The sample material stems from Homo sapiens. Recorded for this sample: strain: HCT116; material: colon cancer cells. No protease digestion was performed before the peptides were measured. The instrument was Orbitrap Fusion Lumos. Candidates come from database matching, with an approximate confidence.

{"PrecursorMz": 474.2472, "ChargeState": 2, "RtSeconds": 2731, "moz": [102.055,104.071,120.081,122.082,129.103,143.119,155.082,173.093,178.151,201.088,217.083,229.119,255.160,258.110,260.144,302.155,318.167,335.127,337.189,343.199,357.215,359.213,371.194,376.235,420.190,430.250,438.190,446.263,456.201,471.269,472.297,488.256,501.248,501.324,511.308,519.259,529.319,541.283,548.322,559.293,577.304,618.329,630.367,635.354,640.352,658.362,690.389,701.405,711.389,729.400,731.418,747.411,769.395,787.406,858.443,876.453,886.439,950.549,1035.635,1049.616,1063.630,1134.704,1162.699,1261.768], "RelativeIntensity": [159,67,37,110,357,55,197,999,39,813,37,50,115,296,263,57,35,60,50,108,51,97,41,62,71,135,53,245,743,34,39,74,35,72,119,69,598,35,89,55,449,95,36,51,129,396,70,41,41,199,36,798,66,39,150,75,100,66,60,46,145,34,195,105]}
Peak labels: 102.055: immonium E, 173.093: a2, 201.088: b2, 229.119: VE internal, 258.110: b3, 260.144: MK internal, 302.155: GLM internal, 318.167: y3, 337.189: y6-NH3^2, 343.199: a4, 357.215: KVE internal, 359.213: MKV internal, 371.194: b4, 430.250: GLMK internal, 446.263: y4, 472.297: LMKV internal, 488.256: MKVE internal, 559.293: y5-H2O, 577.304: y5, 690.389: y6, 701.405: a7, 711.389: b7-H2O, 729.400: b7, 747.411: y7, 858.443: b8, 876.453: y8
Sequence: AEGLMKVEA
ID confidence: 0.99
Also possible: nothing close
Modified residues: none
Share of listed intensity explained: 54%
Bonds covered: 8 of 8
Organism: Homo sapiens
Order not shown by the fragments: none